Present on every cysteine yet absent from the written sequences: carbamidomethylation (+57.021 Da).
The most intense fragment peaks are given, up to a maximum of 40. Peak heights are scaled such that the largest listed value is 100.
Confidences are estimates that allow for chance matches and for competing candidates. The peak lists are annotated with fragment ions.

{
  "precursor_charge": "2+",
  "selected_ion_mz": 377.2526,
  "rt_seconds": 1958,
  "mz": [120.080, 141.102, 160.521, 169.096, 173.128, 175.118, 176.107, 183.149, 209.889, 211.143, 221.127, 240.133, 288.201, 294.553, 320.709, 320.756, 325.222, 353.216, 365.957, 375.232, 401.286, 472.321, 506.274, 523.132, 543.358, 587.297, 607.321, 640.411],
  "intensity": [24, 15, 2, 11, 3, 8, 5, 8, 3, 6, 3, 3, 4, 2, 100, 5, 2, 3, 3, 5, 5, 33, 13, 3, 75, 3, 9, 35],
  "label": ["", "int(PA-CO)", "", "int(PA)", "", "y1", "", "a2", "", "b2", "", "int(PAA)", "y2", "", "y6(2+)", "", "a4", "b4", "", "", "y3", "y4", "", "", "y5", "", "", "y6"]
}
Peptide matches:
- LPAALIR - near certain
Mods: none; Chemical formula: C35H64N10O8; Backbone bonds with an ion: 6 of 6; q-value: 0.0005; Source protein: Polynucleotide 5'-hydroxyl-kinase nol-9 (nol-9, Q9U3B6); Location: 362-368; Organism: Caenorhabditis elegans; Precursor neutral mass: 752.491 Da

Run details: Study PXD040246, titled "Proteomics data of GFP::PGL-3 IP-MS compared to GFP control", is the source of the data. The biological material was derived from Caenorhabditis elegans. The sample: material: embryos; treatment: heat stress (26 °C); extract: GFP-Trap immunoprecipitation. The enzyme used for digestion was trypsin. Precursors were fragmented using HCD; instrument: Orbitrap Exploris 480.